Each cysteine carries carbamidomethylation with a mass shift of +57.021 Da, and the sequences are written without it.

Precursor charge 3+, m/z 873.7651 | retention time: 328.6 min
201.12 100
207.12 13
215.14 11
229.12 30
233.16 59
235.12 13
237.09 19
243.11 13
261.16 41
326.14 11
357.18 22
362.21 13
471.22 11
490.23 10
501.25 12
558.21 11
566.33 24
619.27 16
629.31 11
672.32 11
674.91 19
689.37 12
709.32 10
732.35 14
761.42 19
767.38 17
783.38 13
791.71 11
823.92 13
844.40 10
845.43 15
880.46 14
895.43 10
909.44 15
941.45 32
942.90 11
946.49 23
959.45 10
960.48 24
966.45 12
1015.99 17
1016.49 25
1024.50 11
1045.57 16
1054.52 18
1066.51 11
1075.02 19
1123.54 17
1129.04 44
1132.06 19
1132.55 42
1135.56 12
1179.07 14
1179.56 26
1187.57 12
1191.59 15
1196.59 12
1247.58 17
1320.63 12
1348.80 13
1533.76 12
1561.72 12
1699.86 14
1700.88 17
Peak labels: [(201.12, "a2"), (207.12, "internal PH-28"), (215.14, "y2-18"), (229.12, "b2"), (235.12, "internal PH"), (243.11, "internal QN"), (357.18, "b3"), (471.22, "b4"), (501.25, "internal CLLN"), (566.33, "y5"), (767.38, "y14^2"), (783.38, "y7"), (823.92, "y15^2"), (880.46, "y16^2"), (941.45, "y9"), (960.48, "y17^2"), (1015.99, "y18-17^2"), (1016.49, "y18-17^2 13C"), (1024.50, "y18^2"), (1054.52, "y10"), (1066.51, "y19-17^2"), (1075.02, "y19^2"), (1123.54, "y20-17^2"), (1132.06, "y20^2"), (1132.55, "y20^2 13C"), (1187.57, "y21-17^2"), (1191.59, "y11"), (1320.63, "y12"), (1533.76, "y14")]
Peptide candidates:
- DIQNTQCLLNVEHLSAGCPHVTL - high, 99%
Modifications: only the fixed ones
Chemical formula: C110H179N33O37S2
Calculated mass: 2618.2581 Da
Mass error: +5.9 ppm
Explained intensity: 50%
Protein's organism: Homo sapiens
Order not shown by the fragments: D1-I2, N10-V11, S15-A16, G17-C18, P19-L23

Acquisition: Sample organism: Homo sapiens. Sample conditions: material: cell lysate tryptic digest; method: 1D RP UHPLC-MS/MS, 600 min gradient. Precursors were fragmented using HCD.